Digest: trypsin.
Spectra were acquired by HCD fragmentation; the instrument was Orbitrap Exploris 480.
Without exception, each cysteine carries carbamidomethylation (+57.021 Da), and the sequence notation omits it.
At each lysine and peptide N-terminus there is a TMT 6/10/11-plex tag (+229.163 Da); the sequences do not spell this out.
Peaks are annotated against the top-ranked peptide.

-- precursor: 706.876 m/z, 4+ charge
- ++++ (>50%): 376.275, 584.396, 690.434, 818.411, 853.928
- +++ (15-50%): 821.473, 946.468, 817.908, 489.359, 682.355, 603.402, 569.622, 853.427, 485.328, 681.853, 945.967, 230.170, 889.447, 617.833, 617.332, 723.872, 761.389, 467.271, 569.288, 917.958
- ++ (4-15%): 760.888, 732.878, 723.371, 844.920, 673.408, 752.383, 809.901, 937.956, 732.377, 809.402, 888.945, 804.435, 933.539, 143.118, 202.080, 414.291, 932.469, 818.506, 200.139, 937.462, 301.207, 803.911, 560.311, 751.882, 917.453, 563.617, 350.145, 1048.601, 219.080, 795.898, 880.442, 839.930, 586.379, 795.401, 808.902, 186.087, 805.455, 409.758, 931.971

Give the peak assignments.
376.275 [y1], 584.396 [b4], 690.434 [y4], 818.411 [b13++ iso1], 853.928 [b14++ iso1], 821.473 [y5], 946.468 [b17++ iso1], 817.908 [b13++], 489.359 [y2], 682.355 [b10++ iso1], 603.402 [y3], 853.427 [b14++], 485.328 [b3], 681.853 [b10++], 945.967 [b17++], 230.170 [whole tag], 889.447 [b15++ iso1], 617.833 [b9++ iso1], 617.332 [b9++], 723.872 [b11-H2O++ iso1], 761.389 [b12++ iso1], 467.271 [b7++], 760.888 [b12++], 732.878 [b11++ iso1], 723.371 [b11-H2O++], 844.920 [b14-NH3++], 673.408 [y4-NH3], 752.383 [b12-H2O++ iso1], 809.901 [b13-NH3++ iso1], 937.956 [b17-NH3++ iso1], 732.377 [b11++], 809.402 [b13-NH3++], 888.945 [b15++], 933.539 [b7], 414.291 [b2], 818.506 [b6], 937.462 [b17-NH3++], 301.207 [b1], 560.311 [b8++], 751.882 [b12-H2O++], 917.453 [b16++], 350.145 [internal PHD], 1048.601 [y8], 219.080 [internal MS], 586.379 [y3-NH3], 808.902 [b13-H2O++], 186.087 [internal NA], 409.758 [b6++]

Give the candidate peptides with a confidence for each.
AIAVPHDWNETGNAAGGIMSNIK (99%)

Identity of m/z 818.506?
mz=818.506; ion=b6; description=the first 6 residues (AIAVPH), charge 1+

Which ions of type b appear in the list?
b1, b2, b3, b4, b6, b7, b8, b9, b10, b11, b12, b13, b14, b15, b16 and b17.